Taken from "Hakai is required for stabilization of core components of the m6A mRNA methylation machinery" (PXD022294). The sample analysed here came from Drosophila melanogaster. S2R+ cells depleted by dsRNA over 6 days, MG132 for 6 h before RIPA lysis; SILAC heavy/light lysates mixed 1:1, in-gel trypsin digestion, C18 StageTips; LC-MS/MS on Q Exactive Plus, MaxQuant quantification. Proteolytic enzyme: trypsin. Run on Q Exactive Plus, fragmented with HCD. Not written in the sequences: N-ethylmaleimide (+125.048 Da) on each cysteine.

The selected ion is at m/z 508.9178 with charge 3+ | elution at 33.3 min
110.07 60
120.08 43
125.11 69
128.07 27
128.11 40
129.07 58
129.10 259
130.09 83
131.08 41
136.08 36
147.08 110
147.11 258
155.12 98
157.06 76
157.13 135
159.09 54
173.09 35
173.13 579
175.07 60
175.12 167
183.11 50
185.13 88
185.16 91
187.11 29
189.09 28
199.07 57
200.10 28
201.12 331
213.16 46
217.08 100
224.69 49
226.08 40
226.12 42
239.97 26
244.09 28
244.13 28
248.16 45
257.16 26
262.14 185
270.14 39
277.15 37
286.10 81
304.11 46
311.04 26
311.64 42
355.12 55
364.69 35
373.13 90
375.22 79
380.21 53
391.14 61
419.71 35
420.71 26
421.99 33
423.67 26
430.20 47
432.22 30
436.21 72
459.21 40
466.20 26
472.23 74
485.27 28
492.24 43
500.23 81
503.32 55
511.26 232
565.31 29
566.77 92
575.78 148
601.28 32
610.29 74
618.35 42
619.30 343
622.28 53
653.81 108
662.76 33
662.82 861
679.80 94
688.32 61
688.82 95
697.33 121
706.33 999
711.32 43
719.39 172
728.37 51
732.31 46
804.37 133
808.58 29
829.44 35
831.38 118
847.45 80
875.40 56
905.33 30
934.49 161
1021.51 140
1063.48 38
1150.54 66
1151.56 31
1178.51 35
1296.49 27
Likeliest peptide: LSSSESSQTDKIDK [almost certain]
PTMs: none | Formula: C61H105N17O28 | Calculated monoisotopic mass: 1523.7315 Da | Intensity explained: 64% | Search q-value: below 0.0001 | Source protein: Golgi microtubule-associated protein, isoform D (Gmap, A0A4D6K5M0) | Protein positions: 1206-1219 | Species: Drosophila melanogaster | Residues whose order the peaks leave open: none
Labelled peaks: 706.33 y13 2+, 662.82 y12 2+, 173.13 a2, 619.30 y11 2+, 201.12 b2, 129.10 y1-H2O, 147.11 y1, 511.26 y9 2+, 262.14 y2, 719.39 y6, 934.49 y8, 575.78 y10 2+, 1021.51 y9, 697.33 y13-H2O 2+, 147.08 internal SS-CO, 653.81 y12-H2O 2+, 217.08 internal SE, 566.77 y10-H2O 2+, 130.09 y1-NH3, 286.10 internal SSE-H2O, 847.45 y7, 375.22 y3, 157.06 internal SS-H2O, 610.29 y11-H2O 2+, 391.14 internal SSSE, 175.07 internal SS, 199.07 internal SE-H2O, 503.32 y4, 183.11 b2-H2O, 304.11 internal SSE, 618.35 y5, 270.14 b3-H2O, 829.44 y7-H2O, 244.13 y2-H2O, 189.09 internal SE-CO